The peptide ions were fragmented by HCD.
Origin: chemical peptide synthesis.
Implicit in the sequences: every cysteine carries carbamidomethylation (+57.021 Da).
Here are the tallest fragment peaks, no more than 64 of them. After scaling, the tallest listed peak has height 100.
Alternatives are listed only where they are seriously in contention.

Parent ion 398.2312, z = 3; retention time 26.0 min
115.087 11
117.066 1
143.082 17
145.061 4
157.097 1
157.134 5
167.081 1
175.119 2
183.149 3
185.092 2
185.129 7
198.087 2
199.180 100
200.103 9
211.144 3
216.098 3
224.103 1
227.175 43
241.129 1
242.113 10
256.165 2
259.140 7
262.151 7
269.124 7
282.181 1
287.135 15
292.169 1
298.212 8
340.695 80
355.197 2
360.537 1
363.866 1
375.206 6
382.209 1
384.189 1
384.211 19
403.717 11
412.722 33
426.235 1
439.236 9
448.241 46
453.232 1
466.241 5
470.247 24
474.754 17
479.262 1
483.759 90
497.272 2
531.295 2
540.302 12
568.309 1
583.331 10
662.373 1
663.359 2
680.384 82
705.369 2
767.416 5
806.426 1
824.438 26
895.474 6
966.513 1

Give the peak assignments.
175.119 (y1 +R); 262.151 (y2 +S); 470.247 (y4 +AH); 583.331 (y5 +L); 292.169 (y5²⁺); 680.384 (y6 +P); 340.695 (y6²⁺); 767.416 (y7 +S); 384.211 (y7²⁺); 824.438 (y8 +G); 412.722 (y8²⁺); 895.474 (y9 +A); 448.241 (y9²⁺); 966.513 (y10 +A); 483.759 (y10²⁺); 540.302 (y11²⁺ +L); 360.537 (y11³⁺); 227.175 (b2 +LL); 298.212 (b3 +A); 662.373 (y6-H2O); 663.359 (y6-NH3); 375.206 (y7-H2O²⁺); 806.426 (y8-H2O); 403.717 (y8-H2O²⁺); 439.236 (y9-H2O²⁺); 474.754 (y10-H2O²⁺); 531.295 (y11-H2O²⁺); 199.180 (a2); 115.087 (internal AA-CO); 117.066 (internal GS-CO); 143.082 (internal AA); 145.061 (internal GS); 157.097 (internal SP-CO); 157.134 (internal LA-CO); 167.081 (internal SP-H2O); 183.149 (internal PL-CO); 185.092 (internal SP); 185.129 (internal LA); 198.087 (internal AGS-H2O); 200.103 (internal AAG); 211.144 (internal PL); 216.098 (internal AGS); 224.103 (internal GSP-H2O); 242.113 (internal GSP); 256.165 (internal LAA); 282.181 (internal PLA); 287.135 (internal AAGS); 355.197 (internal GSPL)

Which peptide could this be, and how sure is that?
LLAAGSPLAHSR
Probability: 0.99
Other candidates: n/a